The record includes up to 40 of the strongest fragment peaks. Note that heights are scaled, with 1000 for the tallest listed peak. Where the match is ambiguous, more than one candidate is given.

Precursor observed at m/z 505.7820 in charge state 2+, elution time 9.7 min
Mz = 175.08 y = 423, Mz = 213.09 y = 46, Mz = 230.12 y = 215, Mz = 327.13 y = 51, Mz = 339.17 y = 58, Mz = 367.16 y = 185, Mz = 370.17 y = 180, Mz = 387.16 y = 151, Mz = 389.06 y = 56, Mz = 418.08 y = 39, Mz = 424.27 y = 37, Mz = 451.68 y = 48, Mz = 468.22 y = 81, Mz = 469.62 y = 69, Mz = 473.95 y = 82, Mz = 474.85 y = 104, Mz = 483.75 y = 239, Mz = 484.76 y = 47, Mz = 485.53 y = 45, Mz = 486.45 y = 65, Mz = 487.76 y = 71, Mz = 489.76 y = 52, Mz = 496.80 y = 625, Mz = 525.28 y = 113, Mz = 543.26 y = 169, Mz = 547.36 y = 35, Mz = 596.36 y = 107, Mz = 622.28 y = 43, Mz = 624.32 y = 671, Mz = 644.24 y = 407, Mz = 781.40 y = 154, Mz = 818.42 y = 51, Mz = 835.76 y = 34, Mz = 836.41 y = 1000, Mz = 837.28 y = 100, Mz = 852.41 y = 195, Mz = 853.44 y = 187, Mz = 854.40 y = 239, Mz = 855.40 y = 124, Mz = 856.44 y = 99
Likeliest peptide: (+229.16)-HTGVPDR (0.99)
Elemental formula: C40[13C]4H72N13[15N]O13; Matched intensity: 65%; Order not fixed by the main ion series: P5-D6
Peak assignments:
Mz = 175.08 y = 423 ion = y1, Mz = 213.09 y = 46 ion = ?, Mz = 230.12 y = 215 ion = ?, Mz = 327.13 y = 51 ion = ?, Mz = 339.17 y = 58 ion = a1, Mz = 367.16 y = 185 ion = b1, Mz = 370.17 y = 180 ion = y3-NH3, Mz = 387.16 y = 151 ion = y3, Mz = 389.06 y = 56 ion = ?, Mz = 418.08 y = 39 ion = ?, Mz = 424.27 y = 37 ion = ?, Mz = 451.68 y = 48 ion = ?, Mz = 468.22 y = 81 ion = b2, Mz = 469.62 y = 69 ion = ?, Mz = 473.95 y = 82 ion = ?, Mz = 474.85 y = 104 ion = ?, Mz = 483.75 y = 239 ion = ?, Mz = 484.76 y = 47 ion = ?, Mz = 485.53 y = 45 ion = ?, Mz = 486.45 y = 65 ion = ?, Mz = 487.76 y = 71 ion = ?, Mz = 489.76 y = 52 ion = ?, Mz = 496.80 y = 625 ion = precursor-H2O++, Mz = 525.28 y = 113 ion = b3, Mz = 543.26 y = 169 ion = y5, Mz = 547.36 y = 35 ion = ?, Mz = 596.36 y = 107 ion = a4, Mz = 622.28 y = 43 ion = ?, Mz = 624.32 y = 671 ion = b4, Mz = 644.24 y = 407 ion = y6, Mz = 781.40 y = 154 ion = ?, Mz = 818.42 y = 51 ion = b6-H2O, Mz = 835.76 y = 34 ion = ?, Mz = 836.41 y = 1000 ion = b6, Mz = 837.28 y = 100 ion = b6 M+1, Mz = 852.41 y = 195 ion = ?, Mz = 853.44 y = 187 ion = ?, Mz = 854.40 y = 239 ion = ?, Mz = 855.40 y = 124 ion = ?, Mz = 856.44 y = 99 ion = ?

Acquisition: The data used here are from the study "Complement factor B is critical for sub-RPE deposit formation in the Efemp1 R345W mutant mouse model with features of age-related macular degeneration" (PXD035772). Organism of origin: Mus musculus. Protease used: trypsin. The instrument was Orbitrap Fusion Lumos, and the fragmentation method was CID. Fragment tolerance: 0.5 m/z.